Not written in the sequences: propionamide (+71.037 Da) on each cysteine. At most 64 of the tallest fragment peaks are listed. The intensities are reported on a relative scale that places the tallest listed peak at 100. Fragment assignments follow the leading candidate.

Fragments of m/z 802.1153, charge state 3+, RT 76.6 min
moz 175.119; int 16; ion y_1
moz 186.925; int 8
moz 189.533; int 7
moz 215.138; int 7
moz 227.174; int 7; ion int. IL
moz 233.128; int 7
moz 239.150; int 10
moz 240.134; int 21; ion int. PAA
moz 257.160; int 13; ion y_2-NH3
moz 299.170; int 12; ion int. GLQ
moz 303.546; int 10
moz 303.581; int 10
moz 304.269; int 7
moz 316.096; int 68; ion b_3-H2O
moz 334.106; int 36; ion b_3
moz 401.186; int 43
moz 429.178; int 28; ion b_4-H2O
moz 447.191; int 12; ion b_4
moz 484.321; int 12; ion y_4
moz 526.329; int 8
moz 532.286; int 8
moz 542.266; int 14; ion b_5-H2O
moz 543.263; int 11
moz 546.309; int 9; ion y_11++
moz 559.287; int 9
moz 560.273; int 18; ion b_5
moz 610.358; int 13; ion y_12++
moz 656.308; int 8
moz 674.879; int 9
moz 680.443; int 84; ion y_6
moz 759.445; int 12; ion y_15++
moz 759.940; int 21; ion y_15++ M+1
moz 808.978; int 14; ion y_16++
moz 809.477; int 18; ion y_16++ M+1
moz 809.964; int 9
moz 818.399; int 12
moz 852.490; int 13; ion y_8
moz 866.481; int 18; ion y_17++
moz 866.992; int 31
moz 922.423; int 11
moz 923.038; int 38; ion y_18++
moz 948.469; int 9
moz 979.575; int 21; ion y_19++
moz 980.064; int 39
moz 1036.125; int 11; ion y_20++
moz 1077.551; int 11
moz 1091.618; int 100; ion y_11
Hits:
1. EGM[Oxidation]ILLDVGLQKPAAGDPVPLVR (50%)
2. EGM[Oxidation]ILLDVGLQKPAAGDPVPIVR (50%)
Observed mass: 2403.324 Da

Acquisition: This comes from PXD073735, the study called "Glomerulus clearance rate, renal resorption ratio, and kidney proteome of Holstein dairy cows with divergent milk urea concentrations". The origin of the sample is Bos taurus. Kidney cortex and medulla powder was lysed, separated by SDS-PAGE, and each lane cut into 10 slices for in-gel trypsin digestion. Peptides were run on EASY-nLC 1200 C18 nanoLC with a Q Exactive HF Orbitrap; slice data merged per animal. The sample: strain: German Holstein; material: kidney cortex and medulla; medium: total mixed ration, 15% crude protein. Proteolytic enzyme: trypsin. For these measurements the instrument was Q Exactive HF.